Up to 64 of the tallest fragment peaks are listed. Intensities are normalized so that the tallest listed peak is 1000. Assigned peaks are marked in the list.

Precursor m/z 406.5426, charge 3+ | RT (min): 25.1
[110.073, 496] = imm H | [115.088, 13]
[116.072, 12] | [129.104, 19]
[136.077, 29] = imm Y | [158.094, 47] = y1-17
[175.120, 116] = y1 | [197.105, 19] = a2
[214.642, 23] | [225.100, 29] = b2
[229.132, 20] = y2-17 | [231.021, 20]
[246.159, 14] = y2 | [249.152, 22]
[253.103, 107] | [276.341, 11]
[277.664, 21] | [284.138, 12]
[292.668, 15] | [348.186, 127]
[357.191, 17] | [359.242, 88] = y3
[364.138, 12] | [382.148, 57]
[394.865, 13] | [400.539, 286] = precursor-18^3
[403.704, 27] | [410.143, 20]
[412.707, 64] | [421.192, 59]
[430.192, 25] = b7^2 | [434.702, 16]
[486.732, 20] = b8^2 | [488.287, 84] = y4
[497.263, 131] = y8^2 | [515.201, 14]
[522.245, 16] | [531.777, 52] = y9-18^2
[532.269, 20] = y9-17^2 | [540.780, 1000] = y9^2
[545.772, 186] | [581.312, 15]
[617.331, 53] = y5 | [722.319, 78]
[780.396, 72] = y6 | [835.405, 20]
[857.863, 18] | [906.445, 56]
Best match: HSGRYEELAR
Probability correct: 99%
PTMs: none | Formula: C51H80N18O17 | Theoretical neutral mass: 1216.5949 Da | Mass error: +9.1 ppm | Matched intensity: 70% | Bond coverage: 8 of 9 | Protein: Monoglyceride lipase (MGLL, Q99685) | Neutral mass: 1216.606 Da | Residues whose order the peaks leave open: G3-R4

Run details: Source species: Homo sapiens. Fragmentation = HCD.